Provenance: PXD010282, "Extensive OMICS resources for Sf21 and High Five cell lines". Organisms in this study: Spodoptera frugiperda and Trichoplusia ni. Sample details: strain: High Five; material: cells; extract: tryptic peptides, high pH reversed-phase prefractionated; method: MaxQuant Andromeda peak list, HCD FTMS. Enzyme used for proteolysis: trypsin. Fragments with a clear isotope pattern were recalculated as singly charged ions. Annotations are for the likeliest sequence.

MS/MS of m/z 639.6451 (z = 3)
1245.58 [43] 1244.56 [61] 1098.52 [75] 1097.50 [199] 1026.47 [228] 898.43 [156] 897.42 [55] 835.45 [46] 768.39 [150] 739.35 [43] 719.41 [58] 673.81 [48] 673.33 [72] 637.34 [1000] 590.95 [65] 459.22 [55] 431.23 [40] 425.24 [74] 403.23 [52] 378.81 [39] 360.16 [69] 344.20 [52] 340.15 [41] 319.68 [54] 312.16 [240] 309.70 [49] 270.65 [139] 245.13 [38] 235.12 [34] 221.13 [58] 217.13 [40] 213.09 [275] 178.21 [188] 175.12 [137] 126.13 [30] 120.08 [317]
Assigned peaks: 175.12 = y1, 403.23 = y3, 270.65 = y4++, 637.34 = y5, 768.39 = y6, 897.42 = y7, 1026.47 = y8, 1097.50 = y9, 1244.56 = y10, 245.13 = b2, 360.16 = b3, 459.22 = b4, 217.13 = a2, 431.23 = a4, 213.09 = int(PD), 235.12 = int(PH), 312.16 = int(PDV), 425.24 = int(PDVL), 120.08 = F immonium
Putative IDs: {"FPDVLTFAEEMPHIDR": 0.99}
Modifications: none
Matched intensity: 74%
Precursor neutral mass: 1915.913 Da